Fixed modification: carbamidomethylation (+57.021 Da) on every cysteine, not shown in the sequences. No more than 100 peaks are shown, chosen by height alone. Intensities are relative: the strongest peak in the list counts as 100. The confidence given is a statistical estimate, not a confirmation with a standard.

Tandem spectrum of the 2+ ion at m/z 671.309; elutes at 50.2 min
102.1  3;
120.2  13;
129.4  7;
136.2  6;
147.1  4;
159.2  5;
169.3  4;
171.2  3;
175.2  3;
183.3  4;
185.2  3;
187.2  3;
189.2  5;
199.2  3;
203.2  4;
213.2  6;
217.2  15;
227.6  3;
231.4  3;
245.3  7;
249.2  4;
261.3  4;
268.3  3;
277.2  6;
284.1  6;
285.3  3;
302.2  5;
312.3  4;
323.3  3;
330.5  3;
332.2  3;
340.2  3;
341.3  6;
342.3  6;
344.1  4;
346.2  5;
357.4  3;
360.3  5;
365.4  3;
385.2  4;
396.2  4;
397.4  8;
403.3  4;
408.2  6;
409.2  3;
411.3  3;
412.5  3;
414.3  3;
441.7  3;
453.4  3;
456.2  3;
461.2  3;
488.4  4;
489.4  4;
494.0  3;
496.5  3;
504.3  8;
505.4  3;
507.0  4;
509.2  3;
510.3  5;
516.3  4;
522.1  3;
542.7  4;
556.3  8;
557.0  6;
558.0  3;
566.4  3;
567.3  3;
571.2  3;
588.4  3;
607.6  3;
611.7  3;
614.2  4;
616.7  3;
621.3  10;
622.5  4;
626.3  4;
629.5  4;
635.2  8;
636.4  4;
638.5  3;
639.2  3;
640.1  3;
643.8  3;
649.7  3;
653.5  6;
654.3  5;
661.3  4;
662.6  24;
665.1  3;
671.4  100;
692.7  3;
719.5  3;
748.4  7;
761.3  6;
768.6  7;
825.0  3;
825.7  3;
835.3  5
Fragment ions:
  147.1 y1
  284.1 y2
  341.3 y3
  504.3 y4
  635.2 y5
  748.4 y6
  835.3 y7
  556.3 y9(2+)
  102.1 a1
  203.2 a2
  662.6 p-H2O(2+)
  120.2 imm(F)
  505.4 y4 13C
  636.4 y5 13C
Match: ETFESLMYGHK, 99%
Mods: none; Theoretical neutral mass: 1340.6071 Da; Intensity explained: 19%; Bonds covered: 8 of 10; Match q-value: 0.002; Source protein: MAGUK p55 subfamily member 4 (Mpp4, Q6P7F1); Location: 481-491; Protein's organism: Mus musculus; Order taken from the database: E1-T2, F3-E4

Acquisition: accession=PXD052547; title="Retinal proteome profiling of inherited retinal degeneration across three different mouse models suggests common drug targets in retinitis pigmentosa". The sample comes from Mus musculus. Conditions of this sample: material: retina; genotype: RhoP23H/WT heterozygous; health: retinitis pigmentosa model (autosomal dominant). Cleavage enzyme: trypsin. Tandem mass spectra were obtained on Orbitrap Fusion Lumos by means of HCD fragmentation. Fragments were measured at unit resolution, so match them within 0.5 m/z.